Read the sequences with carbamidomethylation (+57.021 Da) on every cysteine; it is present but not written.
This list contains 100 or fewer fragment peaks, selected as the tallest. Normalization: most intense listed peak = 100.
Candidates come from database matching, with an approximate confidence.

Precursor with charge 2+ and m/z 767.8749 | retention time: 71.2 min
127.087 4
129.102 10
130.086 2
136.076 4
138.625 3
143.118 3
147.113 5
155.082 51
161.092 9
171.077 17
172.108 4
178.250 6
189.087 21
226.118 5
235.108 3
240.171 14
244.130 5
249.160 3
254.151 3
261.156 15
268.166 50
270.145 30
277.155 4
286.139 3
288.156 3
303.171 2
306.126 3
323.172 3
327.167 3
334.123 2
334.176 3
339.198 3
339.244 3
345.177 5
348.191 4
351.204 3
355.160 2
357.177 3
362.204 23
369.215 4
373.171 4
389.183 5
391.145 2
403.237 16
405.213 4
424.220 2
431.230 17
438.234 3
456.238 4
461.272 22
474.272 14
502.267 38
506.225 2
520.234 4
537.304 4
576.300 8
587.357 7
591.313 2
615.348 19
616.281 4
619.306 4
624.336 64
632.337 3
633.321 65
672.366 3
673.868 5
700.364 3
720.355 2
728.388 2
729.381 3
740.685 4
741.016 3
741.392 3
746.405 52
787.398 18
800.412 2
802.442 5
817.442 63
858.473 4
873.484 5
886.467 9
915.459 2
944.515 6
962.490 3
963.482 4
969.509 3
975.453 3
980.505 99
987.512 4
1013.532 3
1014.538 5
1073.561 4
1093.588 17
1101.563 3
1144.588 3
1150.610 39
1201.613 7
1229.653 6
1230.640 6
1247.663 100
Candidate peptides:
#1 M(+15.99)WGAEAAGLGLETGR 0.90
Elemental formula: C65H103N19O22S
Error: +6.9 ppm
Share of listed intensity explained: 4%
Residues whose order the peaks leave open: M1-W2, G8-L9, G10-R15
Annotated peaks: 632.337 = y6, 802.442 = y8, 873.484 = y9, 944.515 = y10, 1073.561 = y11, 1144.588 = y12, 1201.613 = y13, 334.123 = b2, 391.145 = b3, 728.388 = y7-NH3, 306.126 = a2
Further peaks fit a co-eluting peptide: TSVPGIYAIGDVTNK (2+), giving 147.113 = y1, 189.087 = b2, 261.156 = y2, 288.156 = b3, 362.204 = y3, 461.272 = y4, 576.300 = y5, 633.321 = y6, 746.405 = y7, 817.442 = y8, 980.505 = y9, 1093.588 = y10, 1150.610 = y11, 1247.663 = y12

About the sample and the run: The sample was prepared from Moorella thermoacetica ATCC 39073. Enzymatic digestion was performed using trypsin. For these measurements the instrument was Orbitrap Fusion Lumos and fragmentation was done by HCD.